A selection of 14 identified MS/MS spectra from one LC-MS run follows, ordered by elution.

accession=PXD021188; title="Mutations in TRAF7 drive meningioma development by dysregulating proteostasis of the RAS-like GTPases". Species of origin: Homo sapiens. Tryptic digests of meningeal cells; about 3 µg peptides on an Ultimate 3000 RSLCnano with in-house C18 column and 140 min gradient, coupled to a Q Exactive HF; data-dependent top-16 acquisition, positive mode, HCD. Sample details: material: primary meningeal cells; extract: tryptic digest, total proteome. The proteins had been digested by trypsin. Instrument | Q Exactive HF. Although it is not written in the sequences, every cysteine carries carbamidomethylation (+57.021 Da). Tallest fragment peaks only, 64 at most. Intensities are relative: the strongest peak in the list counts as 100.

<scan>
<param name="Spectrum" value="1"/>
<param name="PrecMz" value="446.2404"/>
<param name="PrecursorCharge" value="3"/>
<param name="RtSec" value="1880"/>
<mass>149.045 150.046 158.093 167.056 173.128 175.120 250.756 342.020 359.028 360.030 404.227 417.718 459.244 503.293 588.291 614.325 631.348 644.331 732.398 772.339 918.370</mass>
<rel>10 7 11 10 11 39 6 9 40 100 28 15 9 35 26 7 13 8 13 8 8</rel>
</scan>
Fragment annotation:
175.12	y1+
404.23	y3+
503.29	y4+
631.35	y5+
732.40	y6+
417.72	b6++
158.09	y1-NH3+
614.33	y5-NH3+
459.24	b3-NH3+
588.29	b4-NH3+
Best match: RRYETQVQTR (99%)

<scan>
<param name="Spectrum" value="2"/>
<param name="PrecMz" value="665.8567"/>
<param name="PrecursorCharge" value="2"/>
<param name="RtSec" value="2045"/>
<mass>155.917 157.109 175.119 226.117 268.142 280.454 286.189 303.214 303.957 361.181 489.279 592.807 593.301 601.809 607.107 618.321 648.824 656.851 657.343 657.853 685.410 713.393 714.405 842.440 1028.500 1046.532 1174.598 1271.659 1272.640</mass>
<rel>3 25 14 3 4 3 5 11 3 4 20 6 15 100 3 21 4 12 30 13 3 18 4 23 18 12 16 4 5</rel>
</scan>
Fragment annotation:
303.21	y2+
489.28	y4+
618.32	y5+
1174.60	y10+
713.39	b6+
842.44	b7+
1028.50	b9+
592.81	b10++
286.19	y2-NH3+
268.14	b2-NH3+
656.85	prec-H2O++
657.34	prec-NH3++
Best match: RQVSIEEGERK (99%)

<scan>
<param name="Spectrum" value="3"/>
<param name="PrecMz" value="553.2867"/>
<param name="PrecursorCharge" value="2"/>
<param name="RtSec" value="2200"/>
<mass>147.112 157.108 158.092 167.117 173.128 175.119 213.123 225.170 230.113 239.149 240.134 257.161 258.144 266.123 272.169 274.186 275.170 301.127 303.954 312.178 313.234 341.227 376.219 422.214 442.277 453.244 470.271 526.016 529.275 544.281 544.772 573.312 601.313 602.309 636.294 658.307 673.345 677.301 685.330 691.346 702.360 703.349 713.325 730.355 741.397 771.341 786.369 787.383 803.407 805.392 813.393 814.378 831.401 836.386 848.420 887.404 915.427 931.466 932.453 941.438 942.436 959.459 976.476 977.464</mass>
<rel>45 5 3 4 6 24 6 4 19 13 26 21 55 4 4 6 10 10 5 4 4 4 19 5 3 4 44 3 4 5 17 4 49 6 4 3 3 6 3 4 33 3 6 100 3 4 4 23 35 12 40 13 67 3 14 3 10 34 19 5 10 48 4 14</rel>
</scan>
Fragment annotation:
147.11	y1+
275.17	y2+
376.22	y3+
636.29	y5+
836.39	y7+
341.23	b3+
470.27	b4+
601.31	b5+
730.36	b6+
831.40	b7+
959.46	b8+
257.16	y2-H2O+
258.14	y2-NH3+
931.47	y8-H2O+
453.24	b4-NH3+
713.33	b6-NH3+
813.39	b7-H2O+
814.38	b7-NH3+
941.44	b8-H2O+
942.44	b8-NH3+
313.23	a3+
442.28	a4+
573.31	a5+
702.36	a6+
803.41	a7+
544.28	prec-H2O++
544.77	prec-NH3++
230.11	TQ internal
Best match: RIAEMETQK (99%)

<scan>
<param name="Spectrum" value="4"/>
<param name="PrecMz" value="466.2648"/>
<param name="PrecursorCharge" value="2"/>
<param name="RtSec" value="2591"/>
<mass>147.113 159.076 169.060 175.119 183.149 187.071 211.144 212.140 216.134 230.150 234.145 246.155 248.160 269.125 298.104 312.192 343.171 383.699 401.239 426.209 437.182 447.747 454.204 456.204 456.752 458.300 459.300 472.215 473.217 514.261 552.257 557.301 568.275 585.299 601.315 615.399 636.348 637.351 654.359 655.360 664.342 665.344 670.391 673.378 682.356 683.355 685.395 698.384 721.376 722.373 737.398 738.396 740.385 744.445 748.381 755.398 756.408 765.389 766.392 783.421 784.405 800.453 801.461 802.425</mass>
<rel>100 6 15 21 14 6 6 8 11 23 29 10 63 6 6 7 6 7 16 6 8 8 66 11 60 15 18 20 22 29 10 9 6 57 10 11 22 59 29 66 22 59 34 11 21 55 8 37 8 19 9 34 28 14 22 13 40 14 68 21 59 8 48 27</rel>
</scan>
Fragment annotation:
147.11	y1+
234.15	y2+
514.26	b4+
585.30	b5+
698.38	b6+
216.13	y2-H2O+
401.24	y4-NH3+
568.28	b5-NH3+
557.30	a5+
670.39	a6+
Best match: RDLEALSK (98%)

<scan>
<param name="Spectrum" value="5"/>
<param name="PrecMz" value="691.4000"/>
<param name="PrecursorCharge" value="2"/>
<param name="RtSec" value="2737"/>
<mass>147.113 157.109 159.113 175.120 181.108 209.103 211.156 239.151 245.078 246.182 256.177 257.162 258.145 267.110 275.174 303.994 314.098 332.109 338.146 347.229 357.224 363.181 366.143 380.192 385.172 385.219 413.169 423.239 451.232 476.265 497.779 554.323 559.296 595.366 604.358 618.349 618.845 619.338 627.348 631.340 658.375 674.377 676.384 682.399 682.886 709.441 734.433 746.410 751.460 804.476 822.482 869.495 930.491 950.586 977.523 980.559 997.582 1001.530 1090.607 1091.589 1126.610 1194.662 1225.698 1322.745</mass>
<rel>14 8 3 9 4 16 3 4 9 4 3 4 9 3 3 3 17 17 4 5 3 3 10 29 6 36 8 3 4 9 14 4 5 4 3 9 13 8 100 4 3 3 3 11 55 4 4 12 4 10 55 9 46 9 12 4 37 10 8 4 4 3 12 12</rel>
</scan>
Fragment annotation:
147.11	y1+
275.17	y2+
631.34	y5+
997.58	y8+
1126.61	y9+
1225.70	y10+
256.18	b2+
385.22	b3+
595.37	b5+
751.46	b6+
497.78	b8++
554.32	b9++
618.35	b10++
257.16	y2-H2O+
258.15	y2-NH3+
980.56	y8-NH3+
239.15	b2-NH3+
734.43	b6-NH3+
977.52	b8-NH3+
1090.61	b9-NH3+
357.22	a3+
682.40	prec-H2O++
682.89	prec-NH3++
618.85	b10++ isotope
Best match: RVEPLRNELQK (99%)

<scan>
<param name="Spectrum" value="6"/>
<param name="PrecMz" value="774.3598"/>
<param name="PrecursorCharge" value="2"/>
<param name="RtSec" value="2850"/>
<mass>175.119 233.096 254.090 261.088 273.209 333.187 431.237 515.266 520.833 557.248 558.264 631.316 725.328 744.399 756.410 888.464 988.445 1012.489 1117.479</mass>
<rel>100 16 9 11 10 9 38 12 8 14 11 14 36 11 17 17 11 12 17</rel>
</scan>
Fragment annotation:
175.12	y1+
431.24	y3+
631.32	y5+
744.40	y6+
261.09	b2+
988.45	b8+
1117.48	b9+
233.10	a2+
Best match: MEEEERLAEQQR (99%)

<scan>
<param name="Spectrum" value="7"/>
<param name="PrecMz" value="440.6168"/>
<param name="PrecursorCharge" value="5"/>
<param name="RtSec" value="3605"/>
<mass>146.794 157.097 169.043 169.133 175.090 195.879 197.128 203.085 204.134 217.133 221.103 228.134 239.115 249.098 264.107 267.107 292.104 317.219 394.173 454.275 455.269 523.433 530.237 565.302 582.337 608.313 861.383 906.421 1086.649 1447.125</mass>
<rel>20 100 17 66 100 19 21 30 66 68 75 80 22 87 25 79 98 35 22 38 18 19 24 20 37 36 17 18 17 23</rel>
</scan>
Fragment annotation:
204.13	y2+
317.22	y3+
454.28	y4+
582.34	y5+
157.10	b2+
228.13	b3+
565.30	y5-NH3+
530.24	PFGGGN internal
Best match: GVAM[Oxidation]NPVEHPFGGGNHQHIGK (90%)

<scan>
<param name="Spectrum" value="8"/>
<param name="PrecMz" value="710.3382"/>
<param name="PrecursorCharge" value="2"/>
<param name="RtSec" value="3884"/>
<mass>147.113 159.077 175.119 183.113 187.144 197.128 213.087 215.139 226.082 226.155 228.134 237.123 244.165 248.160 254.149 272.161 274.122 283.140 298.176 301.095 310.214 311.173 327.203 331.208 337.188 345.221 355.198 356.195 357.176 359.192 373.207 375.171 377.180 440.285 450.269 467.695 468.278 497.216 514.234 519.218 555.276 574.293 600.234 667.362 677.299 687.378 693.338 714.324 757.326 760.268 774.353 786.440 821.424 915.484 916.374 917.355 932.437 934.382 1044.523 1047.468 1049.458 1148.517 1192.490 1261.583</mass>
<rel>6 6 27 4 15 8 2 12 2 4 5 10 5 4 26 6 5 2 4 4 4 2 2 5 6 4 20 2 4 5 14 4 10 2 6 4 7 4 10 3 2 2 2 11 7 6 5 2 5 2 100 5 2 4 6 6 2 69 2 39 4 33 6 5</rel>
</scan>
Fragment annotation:
175.12	y1+
377.18	y3+
514.23	y4+
677.30	y5+
774.35	y6+
934.38	y7+
467.70	y7++
1047.47	y8+
1148.52	y9+
159.08	b2+
272.16	b3+
373.21	b4+
757.33	y6-NH3+
916.37	y7-H2O+
917.36	y7-NH3+
254.15	b3-H2O+
355.20	b4-H2O+
468.28	b5-H2O+
244.17	a3+
187.14	TL-CO internal
197.13	TL-H2O internal
215.14	TL internal
274.12	LC internal
375.17	TLC internal
Best match: GTLTLCPYHSDR (99%)

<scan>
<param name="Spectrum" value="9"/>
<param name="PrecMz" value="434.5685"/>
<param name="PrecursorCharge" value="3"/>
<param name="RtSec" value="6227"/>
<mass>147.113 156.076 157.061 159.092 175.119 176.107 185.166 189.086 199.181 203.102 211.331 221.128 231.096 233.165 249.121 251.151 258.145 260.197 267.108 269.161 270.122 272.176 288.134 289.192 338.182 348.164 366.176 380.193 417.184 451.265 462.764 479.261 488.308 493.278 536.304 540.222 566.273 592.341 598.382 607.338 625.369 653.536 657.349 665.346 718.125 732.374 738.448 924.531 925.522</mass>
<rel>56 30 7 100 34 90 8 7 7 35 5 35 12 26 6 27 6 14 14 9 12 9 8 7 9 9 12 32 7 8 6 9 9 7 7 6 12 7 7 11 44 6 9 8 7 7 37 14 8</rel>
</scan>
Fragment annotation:
147.11	y1+
260.20	y2+
488.31	y4+
625.37	y5+
738.45	y6+
924.53	y7+
462.76	y7++
249.12	b2+
221.13	a2+
348.16	HEV-H2O internal
366.18	HEV internal
380.19	LHE internal
479.26	LHEV internal
566.27	EWLH internal
159.09	Imm-W
Best match: FTEWLHEVLK (99%)

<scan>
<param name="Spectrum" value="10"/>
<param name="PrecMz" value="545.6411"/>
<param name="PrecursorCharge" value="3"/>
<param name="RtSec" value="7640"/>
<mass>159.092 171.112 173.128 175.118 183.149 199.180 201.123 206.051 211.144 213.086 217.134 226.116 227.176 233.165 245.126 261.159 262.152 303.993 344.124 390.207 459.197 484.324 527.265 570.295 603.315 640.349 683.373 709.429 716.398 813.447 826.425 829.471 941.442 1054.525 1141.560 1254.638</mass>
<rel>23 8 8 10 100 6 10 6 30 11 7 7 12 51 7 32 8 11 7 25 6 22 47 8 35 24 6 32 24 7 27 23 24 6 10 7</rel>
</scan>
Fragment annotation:
175.12	y1+
262.15	y2+
390.21	y3+
527.27	y4+
640.35	y5+
826.43	y6+
941.44	y7+
1054.53	y8+
1141.56	y9+
1254.64	y10+
171.11	b2+
245.13	y2-NH3+
159.09	Imm-W
Best match: GIPILSLDWLHQSR (99%)

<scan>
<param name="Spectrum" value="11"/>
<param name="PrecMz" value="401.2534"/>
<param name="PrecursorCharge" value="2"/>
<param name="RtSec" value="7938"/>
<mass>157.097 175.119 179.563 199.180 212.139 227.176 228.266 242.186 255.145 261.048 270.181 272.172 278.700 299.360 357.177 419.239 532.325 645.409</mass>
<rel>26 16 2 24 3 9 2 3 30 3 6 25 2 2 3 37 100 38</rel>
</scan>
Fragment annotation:
175.12	y1+
532.33	y5+
645.41	y6+
157.10	b2+
270.18	b3+
242.19	a3+
Best match: GVLKSAAR (85%) or something else (15%)

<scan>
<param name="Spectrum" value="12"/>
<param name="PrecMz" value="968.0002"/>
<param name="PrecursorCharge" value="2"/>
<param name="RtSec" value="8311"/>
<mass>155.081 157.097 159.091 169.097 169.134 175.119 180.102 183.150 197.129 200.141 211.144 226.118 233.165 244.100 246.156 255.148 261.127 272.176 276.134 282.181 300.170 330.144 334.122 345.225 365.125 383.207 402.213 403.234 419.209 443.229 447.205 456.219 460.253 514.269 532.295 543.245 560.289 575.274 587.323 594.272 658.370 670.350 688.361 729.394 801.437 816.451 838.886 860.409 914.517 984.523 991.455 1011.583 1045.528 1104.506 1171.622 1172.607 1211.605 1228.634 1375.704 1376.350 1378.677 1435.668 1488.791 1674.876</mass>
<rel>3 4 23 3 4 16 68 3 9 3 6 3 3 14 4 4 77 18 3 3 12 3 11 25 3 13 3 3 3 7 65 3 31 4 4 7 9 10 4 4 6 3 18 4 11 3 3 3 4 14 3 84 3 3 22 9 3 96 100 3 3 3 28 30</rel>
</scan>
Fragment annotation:
175.12	y1+
246.16	y2+
345.23	y3+
460.25	y4+
575.27	y5+
688.36	y6+
801.44	y7+
1011.58	y9+
1171.62	y10+
1228.63	y11+
1375.70	y12+
1488.79	y13+
1674.88	y14+
261.13	b2+
447.21	b3+
560.29	b4+
443.23	y4-NH3+
670.35	y6-H2O+
1211.61	y11-NH3+
197.13	b2-CH4SO+
383.21	b3-CH4SO+
860.41	b7-CH4SO+
419.21	a3+
532.30	a4+
183.15	PL-CO internal
211.14	PL internal
272.18	WL-CO internal
300.17	WL internal
334.12	M[Oxidation]W internal
365.13	FGC internal
594.27	M[Oxidation]WLF internal
159.09	Imm-W
Best match: LM[Oxidation]WLFGCPLLLDDVAR (99%)

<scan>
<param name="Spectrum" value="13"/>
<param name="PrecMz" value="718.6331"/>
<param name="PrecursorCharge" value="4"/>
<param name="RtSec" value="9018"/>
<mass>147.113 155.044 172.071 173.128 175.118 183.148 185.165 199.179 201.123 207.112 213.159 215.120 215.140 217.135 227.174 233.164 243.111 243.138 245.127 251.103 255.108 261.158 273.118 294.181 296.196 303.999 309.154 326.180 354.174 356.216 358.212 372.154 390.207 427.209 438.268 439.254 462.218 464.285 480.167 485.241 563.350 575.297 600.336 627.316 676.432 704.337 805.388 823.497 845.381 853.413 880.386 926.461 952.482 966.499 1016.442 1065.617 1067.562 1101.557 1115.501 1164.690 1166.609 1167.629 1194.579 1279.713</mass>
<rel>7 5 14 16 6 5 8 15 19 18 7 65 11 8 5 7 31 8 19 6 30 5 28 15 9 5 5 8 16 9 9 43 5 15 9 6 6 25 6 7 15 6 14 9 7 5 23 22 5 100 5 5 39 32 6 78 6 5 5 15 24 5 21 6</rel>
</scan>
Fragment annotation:
175.12	y1+
627.32	y5+
853.41	y7+
427.21	y7++
966.50	y8+
1166.61	y10+
251.10	b2+
480.17	b4+
880.39	b8+
245.13	y2-NH3+
575.30	y10-NH3++
356.22	LLE internal
358.21	LPF internal
439.25	VLPE internal
600.34	PFLLE internal
Best match: YSNDVTSLPFLLEILTVLPEEVHSR (90%)

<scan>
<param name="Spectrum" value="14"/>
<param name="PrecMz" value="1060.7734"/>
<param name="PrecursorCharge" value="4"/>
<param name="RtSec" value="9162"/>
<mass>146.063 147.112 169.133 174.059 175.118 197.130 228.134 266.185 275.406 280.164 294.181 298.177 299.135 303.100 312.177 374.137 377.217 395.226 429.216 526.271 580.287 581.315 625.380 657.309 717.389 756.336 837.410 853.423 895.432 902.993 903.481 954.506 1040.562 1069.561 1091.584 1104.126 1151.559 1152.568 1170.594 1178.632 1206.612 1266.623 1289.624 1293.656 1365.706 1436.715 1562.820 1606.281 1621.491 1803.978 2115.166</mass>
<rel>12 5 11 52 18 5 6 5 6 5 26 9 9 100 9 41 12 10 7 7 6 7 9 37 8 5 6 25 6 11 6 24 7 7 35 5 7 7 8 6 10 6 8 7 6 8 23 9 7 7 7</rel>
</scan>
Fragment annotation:
175.12	y1+
312.18	y2+
625.38	y5+
1091.58	y9+
1206.61	y10+
1562.82	y14+
1803.98	y16+
1040.56	y18++
1170.59	y20++
1289.62	y35+++
174.06	b1+
303.10	b2+
374.14	b3+
146.06	a1+
169.13	PV-CO internal
197.13	PV internal
228.13	IN internal
280.16	PVT-H2O internal
294.18	PPV internal
298.18	PVT internal
395.23	PPVT internal
429.22	PVTM internal
526.27	PPVTM internal
657.31	PPVTMM internal
Best match: [Acetyl]-MEAPPVTMMPVTGGTINMMEYLLQGSVLDHSLESLIHR (90%)